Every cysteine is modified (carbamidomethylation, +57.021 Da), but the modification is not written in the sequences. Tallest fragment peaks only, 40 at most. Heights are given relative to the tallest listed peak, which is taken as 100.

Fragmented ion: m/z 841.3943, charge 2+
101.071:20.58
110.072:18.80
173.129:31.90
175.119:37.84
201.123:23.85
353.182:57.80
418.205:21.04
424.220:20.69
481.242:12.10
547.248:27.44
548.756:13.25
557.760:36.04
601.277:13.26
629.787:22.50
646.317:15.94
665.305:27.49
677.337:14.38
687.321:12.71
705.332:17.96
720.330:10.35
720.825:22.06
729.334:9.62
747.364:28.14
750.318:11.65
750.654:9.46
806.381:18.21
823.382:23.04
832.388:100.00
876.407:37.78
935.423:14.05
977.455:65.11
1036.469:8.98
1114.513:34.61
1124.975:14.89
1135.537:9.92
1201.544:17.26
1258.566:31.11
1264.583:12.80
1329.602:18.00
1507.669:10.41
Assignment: [Gln->pyro-Glu]-QIQAGSHTETVEQDR
Reliability: 99%
Precursor error: +2.2 ppm
From protein: Cornulin (CRNN, Q9UBG3)
Location: 348-362
Taxon: Homo sapiens
Ions assigned:
101.071:20.58 <Q immonium>
110.072:18.80 <H immonium>
173.129:31.90 <internal-TV-28>
175.119:37.84 <y1>
201.123:23.85 <internal-TV>
353.182:57.80 <b3>
418.205:21.04 <y3>
424.220:20.69 <b4>
481.242:12.10 <b5>
547.248:27.44 <y4>
548.756:13.25 <y9-18^2>
557.760:36.04 <y9^2>
601.277:13.26 <y10^2>
629.787:22.50 <y11^2>
646.317:15.94 <y5>
665.305:27.49 <y12^2>
677.337:14.38 <a7>
687.321:12.71 <b7-18>
705.332:17.96 <b7>
720.330:10.35 <y13-18^2>
720.825:22.06 <y13-17^2>
729.334:9.62 <y13^2>
747.364:28.14 <y6>
750.318:11.65 <?>
750.654:9.46 <?>
806.381:18.21 <b8>
823.382:23.04 <?>
832.388:100.00 <p-18^2>
876.407:37.78 <y7>
935.423:14.05 <b9>
977.455:65.11 <y8>
1036.469:8.98 <b10>
1114.513:34.61 <y9>
1124.975:14.89 <?>
1135.537:9.92 <b11>
1201.544:17.26 <y10>
1258.566:31.11 <y11>
1264.583:12.80 <b12>
1329.602:18.00 <y12>
1507.669:10.41 <b14>

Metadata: Sample species: Homo sapiens. The sample: material: saliva; clinical group: healthy; fraction: 4. These are HCD spectra.